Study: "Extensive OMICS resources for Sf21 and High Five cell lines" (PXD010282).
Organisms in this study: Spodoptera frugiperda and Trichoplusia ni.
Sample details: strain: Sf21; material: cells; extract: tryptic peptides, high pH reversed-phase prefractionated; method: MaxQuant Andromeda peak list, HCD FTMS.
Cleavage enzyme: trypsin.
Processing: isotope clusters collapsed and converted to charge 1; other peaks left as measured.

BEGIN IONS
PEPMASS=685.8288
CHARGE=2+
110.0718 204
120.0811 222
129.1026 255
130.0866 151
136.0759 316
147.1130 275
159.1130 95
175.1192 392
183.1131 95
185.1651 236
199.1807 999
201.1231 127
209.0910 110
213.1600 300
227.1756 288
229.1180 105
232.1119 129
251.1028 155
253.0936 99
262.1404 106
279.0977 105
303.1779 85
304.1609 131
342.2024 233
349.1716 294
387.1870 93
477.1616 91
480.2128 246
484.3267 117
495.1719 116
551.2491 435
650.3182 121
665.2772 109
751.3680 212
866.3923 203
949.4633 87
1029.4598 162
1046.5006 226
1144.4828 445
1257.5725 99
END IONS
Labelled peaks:
y1+ +K	147.1130
y2+ +D	262.1404
y3+ +S	349.1716
y4+ +M	480.2128
y5+ +A	551.2491
y6+ +V	650.3182
y7+ +T	751.3680
y8+ +D	866.3923
y9+ +Y	1029.4598
y10+ +D	1144.4828
y11+ +L	1257.5725
b2+ +IL	227.1756
b3+ +D	342.2024
y1-H2O+	129.1026
y1-NH3+	130.0866
a2+	199.1807
internal TV-H2O	183.1131
internal TV	201.1231
internal LD	229.1180
internal DY-CO	251.1028
internal DY	279.0977
internal DTVA	387.1870
internal DYDT	495.1719
immonium Y	136.0759
Suggested sequence: ILDYDTVAMSDK (near certain, 99%)
Modified residues: none
Formula: C59H95N13O22S
Precursor error: -0.4 ppm
Intensity explained: 68%
Bond coverage: 11 of 11
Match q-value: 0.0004
Residues the ladder does not order: none